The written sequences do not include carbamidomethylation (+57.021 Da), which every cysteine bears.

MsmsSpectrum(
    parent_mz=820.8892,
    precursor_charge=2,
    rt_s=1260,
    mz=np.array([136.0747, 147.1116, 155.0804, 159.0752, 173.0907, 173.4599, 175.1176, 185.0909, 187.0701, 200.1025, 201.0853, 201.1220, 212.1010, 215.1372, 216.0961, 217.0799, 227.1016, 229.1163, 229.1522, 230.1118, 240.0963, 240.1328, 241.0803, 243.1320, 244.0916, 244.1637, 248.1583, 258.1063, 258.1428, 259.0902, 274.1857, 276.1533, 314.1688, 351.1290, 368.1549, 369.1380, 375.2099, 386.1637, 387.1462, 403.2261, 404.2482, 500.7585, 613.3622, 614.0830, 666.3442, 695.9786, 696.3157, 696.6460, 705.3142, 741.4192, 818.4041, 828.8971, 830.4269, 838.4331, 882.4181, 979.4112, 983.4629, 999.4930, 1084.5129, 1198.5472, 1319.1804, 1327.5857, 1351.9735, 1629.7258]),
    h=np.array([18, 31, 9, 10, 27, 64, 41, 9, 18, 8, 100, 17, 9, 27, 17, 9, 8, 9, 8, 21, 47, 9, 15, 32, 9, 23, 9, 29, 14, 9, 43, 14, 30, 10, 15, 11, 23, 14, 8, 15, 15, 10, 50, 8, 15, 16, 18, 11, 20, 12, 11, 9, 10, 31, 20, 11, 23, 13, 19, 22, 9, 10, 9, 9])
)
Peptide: AELENTTSEFDKEK
Confidence in the match: 99%
PTMs: none | Elemental formula: C69H109N17O29 | Calculated monoisotopic mass: 1639.7577 Da | Matched intensity: 28% | Bond coverage: 10 of 13 | Order taken from the database: A1-E2, S8-E9, F10-D11
Annotated peaks: 147.1116 y1, 173.0907 a2, 201.0853 b2, 258.1428 y2-H2O, 276.1533 y2, 314.1688 b3, 404.2482 y3, 666.3442 y5, 882.4181 y7, 983.4629 y8, 1084.5129 y9, 1198.5472 y10, 1327.5857 y11

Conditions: Sample details: organism: mouse gut microbiome with Escherichia coli spike-in; material: feces peptides spiked with E. coli peptides; treatment: 13C-labeled E. coli peptide spike-in; dose: 50 atom% 13C. Enzyme used for proteolysis: trypsin. Fragmentation: HCD; instrument: Orbitrap Fusion.